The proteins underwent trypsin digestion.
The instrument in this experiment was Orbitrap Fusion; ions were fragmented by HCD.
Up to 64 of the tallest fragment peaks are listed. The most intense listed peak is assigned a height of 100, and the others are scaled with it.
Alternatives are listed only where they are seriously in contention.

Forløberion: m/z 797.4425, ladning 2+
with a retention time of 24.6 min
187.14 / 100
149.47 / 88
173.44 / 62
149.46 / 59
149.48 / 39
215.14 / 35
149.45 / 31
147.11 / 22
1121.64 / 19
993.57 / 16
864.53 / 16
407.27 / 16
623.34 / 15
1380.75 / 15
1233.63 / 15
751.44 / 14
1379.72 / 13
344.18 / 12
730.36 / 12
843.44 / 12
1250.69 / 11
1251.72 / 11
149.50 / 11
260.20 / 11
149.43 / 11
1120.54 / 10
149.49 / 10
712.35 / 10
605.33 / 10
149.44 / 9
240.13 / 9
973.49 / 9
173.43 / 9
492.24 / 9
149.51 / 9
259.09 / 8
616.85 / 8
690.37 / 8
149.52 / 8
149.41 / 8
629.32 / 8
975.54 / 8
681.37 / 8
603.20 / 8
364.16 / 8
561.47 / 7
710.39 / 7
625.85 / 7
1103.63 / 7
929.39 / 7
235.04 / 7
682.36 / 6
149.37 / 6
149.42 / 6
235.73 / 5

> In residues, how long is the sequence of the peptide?
The peptide has 13 residues.

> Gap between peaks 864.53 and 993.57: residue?
The gap is 129.04, which matches glutamate (E), residue mass 129.04.

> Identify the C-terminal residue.
Residue: lysine (K).

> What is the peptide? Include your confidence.
1. TLEEKELKTDFIK	99%

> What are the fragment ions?
147.11 is y(1), 187.14 is a(2), 215.14 is b(2), 259.09 is int(EE), 260.20 is y(2), 344.18 is b(3), 407.27 is y(3), 605.33 is y(5)-H2O, 616.85 is y(10)-H2O²⁺, 623.34 is y(5), 625.85 is y(10)²⁺, 681.37 is y(11)-H2O²⁺, 690.37 is y(11)²⁺, 712.35 is b(6)-H2O, 730.36 is b(6), 751.44 is y(6), 843.44 is b(7), 864.53 is y(7), 975.54 is y(8)-H2O, 993.57 is y(8), 1103.63 is y(9)-H2O, 1121.64 is y(9), 1250.69 is y(10), 1379.72 is y(11)

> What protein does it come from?
Tagatose-6-phosphate kinase (fruK, Q185E1), residues 70 to 82.

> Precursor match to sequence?
Compared with the calculated m/z (797.4403), the error amounts to +2.7 ppm.